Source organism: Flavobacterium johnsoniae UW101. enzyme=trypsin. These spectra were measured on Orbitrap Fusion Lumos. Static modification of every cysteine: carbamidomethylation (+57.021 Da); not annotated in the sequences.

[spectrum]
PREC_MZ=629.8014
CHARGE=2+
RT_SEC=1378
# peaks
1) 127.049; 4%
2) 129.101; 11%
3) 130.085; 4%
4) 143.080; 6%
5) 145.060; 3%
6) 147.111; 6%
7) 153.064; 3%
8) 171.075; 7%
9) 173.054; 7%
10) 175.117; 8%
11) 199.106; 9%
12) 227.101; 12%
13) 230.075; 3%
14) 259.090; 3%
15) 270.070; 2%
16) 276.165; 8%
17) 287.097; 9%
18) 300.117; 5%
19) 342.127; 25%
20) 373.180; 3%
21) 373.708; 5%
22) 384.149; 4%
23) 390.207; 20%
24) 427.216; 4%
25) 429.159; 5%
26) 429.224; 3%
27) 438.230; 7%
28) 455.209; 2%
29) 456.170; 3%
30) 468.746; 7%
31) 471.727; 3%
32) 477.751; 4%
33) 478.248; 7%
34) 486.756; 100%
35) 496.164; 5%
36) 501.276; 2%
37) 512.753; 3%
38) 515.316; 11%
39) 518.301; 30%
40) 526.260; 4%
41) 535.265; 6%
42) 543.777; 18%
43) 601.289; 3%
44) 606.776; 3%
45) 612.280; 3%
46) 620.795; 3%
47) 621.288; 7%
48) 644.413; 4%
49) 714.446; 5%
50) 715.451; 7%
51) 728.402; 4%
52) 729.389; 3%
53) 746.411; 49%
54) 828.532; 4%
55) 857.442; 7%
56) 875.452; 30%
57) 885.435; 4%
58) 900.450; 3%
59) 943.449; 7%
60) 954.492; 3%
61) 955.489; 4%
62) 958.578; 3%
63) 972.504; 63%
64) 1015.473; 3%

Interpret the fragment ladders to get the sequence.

A precursor at m/z 629.8014 with charge 2+ means a neutral mass of 1257.588 Da.

y ions, from the C-terminus, starting at water plus a proton (19.018):
y1 175.117: +156.099 = R
y2 276.165: +101.048 = T
y3 390.207: +114.042 = N
y4 518.301: +128.094 = K
y6 746.411: +228.110 = a mass that would fit D + L/I, or E + V, or M + P
y7 875.452: +129.041 = E
y8 972.504: +97.052 = P
The last y ion falls 286.09 short of MH+, which corresponds to an unassigned stretch

From a start of one proton (1.007), the b ions read from the N-terminal end:
b2 173.054: +172.047 = a mass that would fit D + G
b3 287.097: +114.043 = N
b4 384.149: +97.052 = P

Partial sequence: {172.047}NPE{228.110}KNTR.

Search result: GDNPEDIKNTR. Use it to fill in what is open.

Gap 172.047 -> GD (172.048)
Gap 228.110 -> DI (228.111)
Total: 1257.595 Da calculated, 1257.588 Da from the precursor.

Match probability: 0.99
Fragment ions:
- a2, 145.06
- b2, 173.05
- y1, 175.12
- internal PE-CO, 199.11
- internal PE, 227.10
- internal DN, 230.08
- b3-NH3, 270.07
- y2, 276.17
- b3, 287.10
- internal PED, 342.13
- y3-NH3, 373.18
- y6++, 373.71
- b4, 384.15
- y3, 390.21
- y7-H2O++, 429.22
- y7++, 438.23
- internal PEDI, 455.21
- internal DNPE, 456.17
- y8-H2O++, 477.75
- y8-NH3++, 478.25
- y8++, 486.76
- b5-NH3, 496.16
- y4-NH3, 501.28
- y4, 518.30
- y9-NH3++, 535.27
- y9++, 543.78
- y10++, 601.29
- precursor-H2O++, 620.80
- precursor-NH3++, 621.29
- y6-H2O, 728.40
- y6-NH3, 729.39
- y6, 746.41
- y7-H2O, 857.44
- y7, 875.45
- y8-H2O, 954.49
- y8, 972.50